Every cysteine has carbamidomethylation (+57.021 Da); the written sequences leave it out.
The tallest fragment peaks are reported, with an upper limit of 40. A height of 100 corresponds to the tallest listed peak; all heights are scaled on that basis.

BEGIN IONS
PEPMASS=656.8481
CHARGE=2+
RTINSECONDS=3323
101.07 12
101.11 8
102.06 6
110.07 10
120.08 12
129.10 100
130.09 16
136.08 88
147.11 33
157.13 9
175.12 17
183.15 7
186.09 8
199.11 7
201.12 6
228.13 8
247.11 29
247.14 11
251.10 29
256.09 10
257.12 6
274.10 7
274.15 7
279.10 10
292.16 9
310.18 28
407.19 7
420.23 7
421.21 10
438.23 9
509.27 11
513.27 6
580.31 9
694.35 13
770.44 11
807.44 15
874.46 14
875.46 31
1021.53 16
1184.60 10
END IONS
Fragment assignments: 147.11: y1; 310.18: y2; 438.23: y3; 509.27: y4; 580.31: y5; 694.35: y6; 807.44: y7; 1021.53: y9; 1184.60: y10; 292.16: b2; 407.19: b3; 875.46: b8; 129.10: y1-H2O; 130.09: y1-NH3; 420.23: y3-H2O; 421.21: y3-NH3; 274.15: b2-H2O; 101.11: a1; 186.09: int(NA); 228.13: int(LN); 251.10: int(YD-CO); 257.12: int(NAA); 279.10: int(YD); 101.07: immonium Q; 136.08: immonium Y
Best hit: KYDVLNAAQYK (99%)
PTMs: none; Formula: C60H93N15O18; Monoisotopic mass: 1311.6823 Da; Mass error: -0.5 ppm; Intensity explained: 75%; Bond coverage: 10 of 10; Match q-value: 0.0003; Order not fixed by the main ion series: none

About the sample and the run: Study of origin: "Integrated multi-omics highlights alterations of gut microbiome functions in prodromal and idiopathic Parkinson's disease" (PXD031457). Sample conditions: organism: human gut metagenome; material: feces. Enzyme: trypsin. Instrument for these spectra: Q Exactive HF.